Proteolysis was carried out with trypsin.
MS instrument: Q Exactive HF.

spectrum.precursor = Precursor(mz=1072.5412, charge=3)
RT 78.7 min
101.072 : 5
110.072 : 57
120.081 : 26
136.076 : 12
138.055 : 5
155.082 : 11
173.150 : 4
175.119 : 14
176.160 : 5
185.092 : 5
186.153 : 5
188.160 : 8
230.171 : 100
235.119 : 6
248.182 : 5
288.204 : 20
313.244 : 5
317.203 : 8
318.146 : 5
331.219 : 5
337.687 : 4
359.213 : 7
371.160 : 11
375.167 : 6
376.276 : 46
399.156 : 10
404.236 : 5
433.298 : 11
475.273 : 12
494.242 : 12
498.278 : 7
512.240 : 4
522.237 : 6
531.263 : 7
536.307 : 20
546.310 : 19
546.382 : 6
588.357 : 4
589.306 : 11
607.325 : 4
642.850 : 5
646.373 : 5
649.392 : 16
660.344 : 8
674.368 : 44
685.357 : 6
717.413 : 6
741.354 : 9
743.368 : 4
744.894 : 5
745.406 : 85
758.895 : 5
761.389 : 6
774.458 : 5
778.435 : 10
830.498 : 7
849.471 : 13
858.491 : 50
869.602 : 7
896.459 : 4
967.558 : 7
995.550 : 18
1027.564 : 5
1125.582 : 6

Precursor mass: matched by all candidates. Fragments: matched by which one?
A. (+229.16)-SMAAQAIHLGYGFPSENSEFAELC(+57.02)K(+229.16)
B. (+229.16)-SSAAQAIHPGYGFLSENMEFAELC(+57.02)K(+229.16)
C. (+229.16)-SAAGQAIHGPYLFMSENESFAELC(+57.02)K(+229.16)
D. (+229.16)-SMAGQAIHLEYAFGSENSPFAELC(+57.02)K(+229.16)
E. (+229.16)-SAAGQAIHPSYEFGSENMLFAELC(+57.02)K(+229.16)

Answer: B ((+229.16)-SSAAQAIHPGYGFLSENMEFAELC(+57.02)K(+229.16)).

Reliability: firm, 99%
Peaks accounted for:
  376.276 y1
  536.307 y2
  649.392 y3
  778.435 y4
  849.471 y5
  1125.582 y7
  317.203 b1
  404.236 b2
  475.273 b3
  546.310 b4
  674.368 b5
  745.406 b6
  858.491 b7
  995.550 b8
  498.278 b8 2+
  685.357 b12 2+
  758.895 b13 2+
  741.354 y10-H2O 2+
  646.373 a5
  717.413 a6
  830.498 a7
  967.558 a8
  155.082 PG internal
  235.119 HP internal
  318.146 PGY internal
  375.167 PGYG internal
  522.237 PGYGF internal
  101.072 immonium Q
  110.072 immonium H
  120.081 immonium F
  136.076 immonium Y
  230.171 whole tag